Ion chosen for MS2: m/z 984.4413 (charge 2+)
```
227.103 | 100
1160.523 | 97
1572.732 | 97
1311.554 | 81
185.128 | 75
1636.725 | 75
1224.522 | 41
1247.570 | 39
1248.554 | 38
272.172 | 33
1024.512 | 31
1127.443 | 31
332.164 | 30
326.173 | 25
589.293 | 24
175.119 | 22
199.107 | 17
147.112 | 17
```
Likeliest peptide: LAM[Oxidation]PEVSPEM[Oxidation]FDEGLDR (prob. 90%)
Modified residues: oxidation on M3 and oxidation on M10; Chemical formula: C83H130N20O31S2; Bond coverage: 6 of 16; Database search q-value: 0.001; Measured neutral mass: 1966.868 Da; Order not fixed by the main ion series: L1-A2, P4-V6, P8-D12, E13-D16
Marked peaks:
y1 175.12
b2 185.13
internal PE-28 199.11
internal PE 227.10
internal PEV 326.17
b3 332.16
y5 589.29
y10-64 1160.52
y10 1224.52
y11 1311.55
y14 1636.73

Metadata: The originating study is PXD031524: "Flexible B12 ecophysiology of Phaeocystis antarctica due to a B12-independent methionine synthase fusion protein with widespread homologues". In terms of species, the sample is from Phaeocystis antarctica. Protein cleavage by trypsin. The mass spectrometer was Q Exactive.